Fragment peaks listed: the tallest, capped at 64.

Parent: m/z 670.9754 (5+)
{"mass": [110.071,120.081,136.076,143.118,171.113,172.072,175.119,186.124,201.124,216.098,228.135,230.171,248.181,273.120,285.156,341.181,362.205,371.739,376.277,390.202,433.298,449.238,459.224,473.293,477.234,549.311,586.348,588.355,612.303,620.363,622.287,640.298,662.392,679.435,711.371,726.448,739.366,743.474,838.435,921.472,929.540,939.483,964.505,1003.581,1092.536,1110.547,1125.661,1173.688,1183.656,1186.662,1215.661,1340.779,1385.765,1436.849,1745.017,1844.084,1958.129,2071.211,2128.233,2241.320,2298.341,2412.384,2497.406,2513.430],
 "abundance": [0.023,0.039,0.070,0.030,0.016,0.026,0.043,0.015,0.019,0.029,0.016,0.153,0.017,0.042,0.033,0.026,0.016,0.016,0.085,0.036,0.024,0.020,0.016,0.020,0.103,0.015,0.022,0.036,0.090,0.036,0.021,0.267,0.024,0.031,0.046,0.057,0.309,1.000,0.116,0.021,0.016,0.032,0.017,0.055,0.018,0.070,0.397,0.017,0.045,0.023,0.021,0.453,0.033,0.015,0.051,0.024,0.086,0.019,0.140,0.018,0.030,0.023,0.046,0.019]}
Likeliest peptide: [TMT6plex]-C[Carbamidomethyl]SYVVTNGLGINVFK[TMT6plex]DPVADPNK[TMT6plex]R (99%)
Modified residues: a TMT 6/10/11-plex tag on the N-terminus, carbamidomethylation on C1, a TMT 6/10/11-plex tag on K15 and a TMT 6/10/11-plex tag on K23 | Share of listed intensity explained: 77% | Bonds covered: 17 of 23 | Protein: Nicotinamide phosphoribosyltransferase (NAMPT, P43490) | Position in protein: 401-424 | Species: Homo sapiens | Observed mass: 3349.841 Da | Order taken from the database: F14-D16, P17-V18, A19-D20, P21-K23
Peak annotations: imm F at 120.081; imm Y at 136.076; int GL-CO at 143.118; int GL at 171.113; int NG at 172.072; y(1) at 175.119; int VT at 201.124; int TN at 216.098; int IN at 228.135; intact tag at 230.171; int TNG at 273.120; int NGL at 285.156; a(1) at 362.205; b(1) at 390.202; a(2) at 449.238; b(2)-H2O at 459.224; int K[TMT6plex]D at 473.293; b(2) at 477.234; a(3) at 612.303; int FK[TMT6plex]D at 620.363; b(3)-H2O at 622.287; b(3) at 640.298; a(4) at 711.371; y(4)-NH3 at 726.448; b(4) at 739.366; y(4) at 743.474; b(5) at 838.435; b(6)-H2O at 921.472; y(6) at 929.540; b(6) at 939.483; b(8)-H2O at 1092.536; b(8) at 1110.547; y(8) at 1125.661; y(11) at 1745.017; y(12) at 1844.084; y(13) at 1958.129; y(14) at 2071.211; y(15) at 2128.233; y(16) at 2241.320; y(17) at 2298.341; y(18) at 2412.384; y(19) at 2513.430

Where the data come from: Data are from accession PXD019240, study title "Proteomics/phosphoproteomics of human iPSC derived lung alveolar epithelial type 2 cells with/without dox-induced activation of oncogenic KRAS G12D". Derived from Homo sapiens. The peptides come from proteins digested with trypsin. Instrument = Q Exactive HF-X. Peaks come from MaxQuant's processed lists, in which most multiply charged fragments are given as 1+.